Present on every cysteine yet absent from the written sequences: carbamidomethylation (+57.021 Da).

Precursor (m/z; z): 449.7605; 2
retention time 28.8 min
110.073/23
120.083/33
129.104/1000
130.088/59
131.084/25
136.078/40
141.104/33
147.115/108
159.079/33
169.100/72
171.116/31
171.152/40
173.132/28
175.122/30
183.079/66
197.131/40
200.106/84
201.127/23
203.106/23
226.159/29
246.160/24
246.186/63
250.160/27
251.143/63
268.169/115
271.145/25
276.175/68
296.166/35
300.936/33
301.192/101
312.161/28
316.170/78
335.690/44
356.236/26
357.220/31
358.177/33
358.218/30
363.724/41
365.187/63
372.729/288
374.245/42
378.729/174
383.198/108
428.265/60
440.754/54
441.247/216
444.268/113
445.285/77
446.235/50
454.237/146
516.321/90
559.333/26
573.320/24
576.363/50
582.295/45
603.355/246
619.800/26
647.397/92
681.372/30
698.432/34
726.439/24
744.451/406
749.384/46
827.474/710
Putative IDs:
- AQ[-17.0265]ISAAQVK [65%]
Observed mass: 897.506 Da
Fragment ions:
110.073/23 [none]
120.083/33 [none]
129.104/1000 [y1-H2O+]
130.088/59 [y1-NH3+]
131.084/25 [none]
136.078/40 [none]
141.104/33 [none]
147.115/108 [y1+]
159.079/33 [none]
169.100/72 [none]
171.116/31 [none]
171.152/40 [none]
173.132/28 [none]
175.122/30 [none]
183.079/66 [b2+]
197.131/40 [none]
200.106/84 [none]
201.127/23 [none]
203.106/23 [none]
226.159/29 [none]
246.160/24 [none]
246.186/63 [y2+]
250.160/27 [none]
251.143/63 [none]
268.169/115 [a3+]
271.145/25 [internal AAQ]
276.175/68 [none]
296.166/35 [b3+]
300.936/33 [none]
301.192/101 [none]
312.161/28 [internal Q[-17.0265]IS]
316.170/78 [none]
335.690/44 [none]
356.236/26 [y3-H2O+]
357.220/31 [y3-NH3+]
358.177/33 [internal SAAQ]
358.218/30 [none]
363.724/41 [none]
365.187/63 [b4-H2O+]
372.729/288 [none]
374.245/42 [y3+]
378.729/174 [none]
383.198/108 [b4+]
428.265/60 [none]
440.754/54 [p-H2O++]
441.247/216 [p-NH3++]
444.268/113 [none]
445.285/77 [y4+]
446.235/50 [none]
454.237/146 [b5+]
516.321/90 [y5+]
559.333/26 [none]
573.320/24 [none]
576.363/50 [none]
582.295/45 [none]
603.355/246 [y6+]
619.800/26 [none]
647.397/92 [none]
681.372/30 [none]
698.432/34 [y7-H2O+]
726.439/24 [none]
744.451/406 [none]
749.384/46 [none]
827.474/710 [y8+]

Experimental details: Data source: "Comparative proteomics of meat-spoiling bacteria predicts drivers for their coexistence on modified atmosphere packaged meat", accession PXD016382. Sample conditions: material: bacterial cells; medium: meat simulation medium; time: exponential growth phase. Digestion protease: trypsin. Spectra were acquired by HCD fragmentation; the instrument was Q Exactive HF-X.